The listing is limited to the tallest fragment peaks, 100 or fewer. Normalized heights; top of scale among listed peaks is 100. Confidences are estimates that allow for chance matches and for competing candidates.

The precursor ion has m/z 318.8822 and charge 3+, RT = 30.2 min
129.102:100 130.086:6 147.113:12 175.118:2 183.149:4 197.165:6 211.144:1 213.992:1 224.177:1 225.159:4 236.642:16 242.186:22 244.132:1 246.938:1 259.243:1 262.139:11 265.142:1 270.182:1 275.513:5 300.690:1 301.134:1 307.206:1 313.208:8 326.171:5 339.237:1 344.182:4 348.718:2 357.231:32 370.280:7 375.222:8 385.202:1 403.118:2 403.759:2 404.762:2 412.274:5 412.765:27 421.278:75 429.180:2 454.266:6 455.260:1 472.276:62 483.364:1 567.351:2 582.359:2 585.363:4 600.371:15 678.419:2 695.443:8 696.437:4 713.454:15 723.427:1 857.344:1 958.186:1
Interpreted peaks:
147.113	y1 +K
262.139	y2 +D
375.222	y3 +L
472.276	y4 +P
236.642	y4 2+
600.371	y5 +K
300.690	y5 2+
713.454	y6 +L
357.231	y6 2+
421.278	y7 2+ +K
242.186	b2 +IK
483.364	b4 +LK
129.102	y1-H2O
130.086	y1-NH3
244.132	y2-H2O
454.266	y4-H2O
582.359	y5-H2O
695.443	y6-H2O
348.718	y6-NH3 2+
412.274	y7-H2O 2+
412.765	y7-NH3 2+
224.177	b2-H2O
225.159	b2-NH3
313.208	p-NH3 3+
183.149	int. PL-CO
211.144	int. PL
326.171	int. PLD
339.237	int. LKP
370.280	int. KLK
Candidate: IKLKPLDK
ID confidence: near certain
Modified residues: none
Chemical formula: C45H83N11O11
Calculated mass: 953.6274 Da
Mass error: -2.7 ppm
Residues the ladder does not order: none

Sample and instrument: The origin of the sample is Homo sapiens. Protein cleavage by trypsin. The experiment used HCD for fragmentation.